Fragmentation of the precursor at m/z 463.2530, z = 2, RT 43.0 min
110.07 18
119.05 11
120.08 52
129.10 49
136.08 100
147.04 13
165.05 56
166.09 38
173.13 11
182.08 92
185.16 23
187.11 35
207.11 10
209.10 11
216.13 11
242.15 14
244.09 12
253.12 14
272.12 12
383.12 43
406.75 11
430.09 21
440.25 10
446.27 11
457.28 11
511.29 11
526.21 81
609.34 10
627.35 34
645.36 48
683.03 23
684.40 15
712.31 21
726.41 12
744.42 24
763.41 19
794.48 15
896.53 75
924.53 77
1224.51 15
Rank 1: SKAGLSTVY
Probability: 98%
Mods: none | Molecular formula: C41H68N10O14 | Calculated monoisotopic mass: 924.4916 Da | Share of listed intensity explained: 31% | Cleavages seen: 4 of 8 | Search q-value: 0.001 | Source protein: Leucine-rich repeat LGI family member 2 (LGI2, Q8N0V4) | Residues: 346-354 | Species: Homo sapiens | Measured neutral mass: 924.491 Da
Interpreted peaks: y1+ (182.08) | b2+ (216.13) | b5+ (457.28) | b7+ (645.36) | b8+ (744.42) | b5-NH3+ (440.25) | b7-H2O+ (627.35) | b8-H2O+ (726.41) | int AGL (242.15) | Imm-Y (136.08)

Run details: The sample was prepared from Homo sapiens. Protease treatment was omitted before the peptides were measured. MS/MS acquired on Orbitrap Ascend.